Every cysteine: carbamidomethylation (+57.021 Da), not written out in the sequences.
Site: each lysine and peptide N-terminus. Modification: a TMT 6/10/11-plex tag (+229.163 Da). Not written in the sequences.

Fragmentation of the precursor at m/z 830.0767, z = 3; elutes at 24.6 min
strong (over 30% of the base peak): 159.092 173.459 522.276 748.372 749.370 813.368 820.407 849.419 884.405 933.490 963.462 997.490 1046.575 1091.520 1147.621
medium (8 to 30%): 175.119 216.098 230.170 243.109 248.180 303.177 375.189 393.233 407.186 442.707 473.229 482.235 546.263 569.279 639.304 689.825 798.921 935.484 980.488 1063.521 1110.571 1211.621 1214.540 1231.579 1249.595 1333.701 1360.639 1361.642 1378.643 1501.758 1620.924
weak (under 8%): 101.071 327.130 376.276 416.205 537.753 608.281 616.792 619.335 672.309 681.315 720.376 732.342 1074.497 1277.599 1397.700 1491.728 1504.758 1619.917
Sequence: YEPETNQWTLIAPM[+15.9949]HEQR 0.99
Intensity explained: 78% | From protein: Kelch-like protein 10 (KLHL10, Q6JEL2) | Residues: 406-423 | Taxon: Homo sapiens | Residues the ladder does not order: P13-M14, H15-E16
Matched peaks:
y1: 175.119
y2: 303.177
y4: 569.279
y6: 813.368
y6(2+): 407.186
y7: 884.405
y7(2+): 442.707
y8: 997.490
y9: 1110.571
y10: 1211.621
y11: 1397.700
y13(2+): 820.407
b1: 393.233
b2: 522.276
b3: 619.335
b4: 748.372
b5: 849.419
b6: 963.462
b7: 1091.520
b8: 1277.599
b9: 1378.643
b10: 1491.728
y6-CH4SO: 749.370
y6-CH4SO(2+): 375.189
y8-CH4SO: 933.490
y9-CH4SO: 1046.575
y10-CH4SO: 1147.621
y11-CH4SO: 1333.701
b7-NH3: 1074.497
b9-H2O: 1360.639
a4: 720.376
a7: 1063.521
internal TN: 216.098
internal NQ: 243.109
immonium Q: 101.071
immonium W: 159.092
whole tag: 230.170
b9-H2O isotope: 1361.642

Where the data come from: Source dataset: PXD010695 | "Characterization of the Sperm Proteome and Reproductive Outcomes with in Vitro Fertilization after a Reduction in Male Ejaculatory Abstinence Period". Species sampled: Homo sapiens. Sample conditions: material: sperm from semen; clinical group: normal. The sample was digested using trypsin. Spectra were acquired by HCD fragmentation; the instrument was Orbitrap Fusion.